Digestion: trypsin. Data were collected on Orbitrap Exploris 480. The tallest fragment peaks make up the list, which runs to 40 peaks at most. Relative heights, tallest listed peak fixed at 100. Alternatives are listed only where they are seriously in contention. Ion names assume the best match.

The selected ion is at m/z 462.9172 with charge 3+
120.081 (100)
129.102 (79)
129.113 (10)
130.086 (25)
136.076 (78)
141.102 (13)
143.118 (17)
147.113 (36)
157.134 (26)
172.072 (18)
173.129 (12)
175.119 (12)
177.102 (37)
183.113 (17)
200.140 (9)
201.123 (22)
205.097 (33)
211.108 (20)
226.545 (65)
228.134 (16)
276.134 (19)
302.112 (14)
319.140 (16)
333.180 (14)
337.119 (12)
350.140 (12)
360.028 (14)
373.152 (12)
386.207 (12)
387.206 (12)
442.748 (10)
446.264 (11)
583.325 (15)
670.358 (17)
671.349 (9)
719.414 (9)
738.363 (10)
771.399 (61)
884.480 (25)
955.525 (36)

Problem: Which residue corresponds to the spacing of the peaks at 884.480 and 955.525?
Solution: The difference is 71.045, which corresponds to alanine (A), residue mass 71.037.

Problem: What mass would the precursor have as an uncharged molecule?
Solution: From (m/z − 1.00728) × 3 we get 1385.730 Da.

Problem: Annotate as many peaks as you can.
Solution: y1 147.113 | y3 333.180 | y4 446.264 | y5 583.325 | y6 670.358 | y7 771.399 | y7++ 386.207 | y8 884.480 | y8++ 442.748 | y9 955.525 | b2 228.134 | y1-H2O 129.102 | y1-NH3 130.086 | b2-NH3 211.108 | a2 200.140 | internal NG 172.072 | internal GF-CO 177.102 | internal GF 205.097 | internal GFA 276.134 | internal NGF 319.140 | imm F 120.081

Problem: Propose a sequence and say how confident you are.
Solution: LNGFAITSHLGEK
Assignment confidence: very strong, 99%